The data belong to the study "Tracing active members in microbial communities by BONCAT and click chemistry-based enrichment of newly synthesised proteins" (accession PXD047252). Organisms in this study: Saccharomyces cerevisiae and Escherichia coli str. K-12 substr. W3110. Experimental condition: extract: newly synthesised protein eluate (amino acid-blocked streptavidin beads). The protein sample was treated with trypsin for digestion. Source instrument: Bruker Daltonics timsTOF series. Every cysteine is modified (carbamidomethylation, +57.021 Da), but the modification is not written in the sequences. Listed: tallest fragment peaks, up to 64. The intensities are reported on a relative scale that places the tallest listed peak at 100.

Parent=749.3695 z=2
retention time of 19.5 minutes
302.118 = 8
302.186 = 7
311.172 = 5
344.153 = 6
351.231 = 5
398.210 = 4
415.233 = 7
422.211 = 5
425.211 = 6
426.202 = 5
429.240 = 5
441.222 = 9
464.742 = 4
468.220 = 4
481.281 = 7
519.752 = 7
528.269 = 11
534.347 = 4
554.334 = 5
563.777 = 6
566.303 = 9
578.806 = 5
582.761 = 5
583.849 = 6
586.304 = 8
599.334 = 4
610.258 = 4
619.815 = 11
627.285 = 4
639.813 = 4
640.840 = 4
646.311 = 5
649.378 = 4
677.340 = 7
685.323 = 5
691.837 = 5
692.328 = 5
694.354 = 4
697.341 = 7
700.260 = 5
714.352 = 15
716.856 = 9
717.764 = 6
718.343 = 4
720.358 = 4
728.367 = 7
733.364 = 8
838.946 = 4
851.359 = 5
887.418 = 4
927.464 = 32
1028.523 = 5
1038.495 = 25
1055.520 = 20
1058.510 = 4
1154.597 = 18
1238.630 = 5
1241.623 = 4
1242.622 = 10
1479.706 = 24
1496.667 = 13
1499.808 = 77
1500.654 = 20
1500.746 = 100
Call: AGQSVQFDVHQGPK - secure, 99%
PTMs: none
Precursor mass error: -8.5 ppm
Bonds covered: 7 of 13
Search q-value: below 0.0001
Protein: Cold shock-like protein CspD (cspD, P0A970)
Protein's organism: Escherichia coli
Identified fragments:
* 927.464 = y8
* 1038.495 = y9-NH3
* 1055.520 = y9
* 1154.597 = y10
* 528.269 = y9^2+
* 566.303 = y5
* 519.752 = y9-NH3^2+
* 425.211 = b5-H2O
* 344.153 = b4
* 426.202 = b5-NH3
* 422.211 = internal VHQG
* 429.240 = y4
* 718.343 = b7
* 1241.623 = y11